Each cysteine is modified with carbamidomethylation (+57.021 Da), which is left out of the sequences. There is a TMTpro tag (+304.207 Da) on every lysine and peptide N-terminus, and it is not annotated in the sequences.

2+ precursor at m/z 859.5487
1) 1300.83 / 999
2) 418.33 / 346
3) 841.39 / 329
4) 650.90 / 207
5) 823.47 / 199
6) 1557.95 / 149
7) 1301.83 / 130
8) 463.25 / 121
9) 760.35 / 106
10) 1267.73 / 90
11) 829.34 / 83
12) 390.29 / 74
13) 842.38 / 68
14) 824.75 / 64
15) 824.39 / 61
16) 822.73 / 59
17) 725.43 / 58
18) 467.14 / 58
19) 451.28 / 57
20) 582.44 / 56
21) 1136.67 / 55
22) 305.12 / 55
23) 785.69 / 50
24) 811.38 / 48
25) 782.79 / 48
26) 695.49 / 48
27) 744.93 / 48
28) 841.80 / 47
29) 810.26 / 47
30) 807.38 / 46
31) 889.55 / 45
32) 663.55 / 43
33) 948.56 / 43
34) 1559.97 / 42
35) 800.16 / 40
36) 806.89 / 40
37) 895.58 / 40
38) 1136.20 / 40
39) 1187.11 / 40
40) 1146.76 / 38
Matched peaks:
451.28  y1 +K
582.44  y2 +M
695.49  y3 +L
823.47  y4 +Q
1146.76  y7 +PLL
1300.83  y9 +PG
650.90  y9^2
418.33  b1 +L
895.58  b6
1136.67  b8 +QL
1267.73  b9 +M
390.29  a1
824.39  y4 iso1
1301.83  y9 iso1
What it could be: {"LPGPLLQLMK": "very high, 99%"}
Molecular formula: C68[13C]14H142N14[15N]4O18S
Theoretical neutral mass: 1717.0821 Da
Error: +0.4 ppm
Share of listed intensity explained: 57%
Cleavages seen: 6 of 9
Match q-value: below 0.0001
Source protein: Terpene synthase (KY5_2230c, A0A291Q6S3)
Protein positions: 221-230
Taxon: Streptomyces formicae
Precursor neutral mass: 1717.083 Da
Stretches of unproven order: P2-G3, P4-L6

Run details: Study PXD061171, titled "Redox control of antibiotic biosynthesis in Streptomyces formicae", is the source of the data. In terms of species, the sample is from Streptomyces formicae. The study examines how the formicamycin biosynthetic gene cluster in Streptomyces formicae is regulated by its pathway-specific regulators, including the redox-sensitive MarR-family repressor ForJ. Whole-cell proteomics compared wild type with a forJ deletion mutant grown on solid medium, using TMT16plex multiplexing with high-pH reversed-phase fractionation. Recorded for this sample: material: whole-cell biomass; medium: SFM agar; time: 5 days growth. The protease here was trypsin. Acquisition: CID on Orbitrap Eclipse. Expect fragment mass errors of up to 0.5 m/z.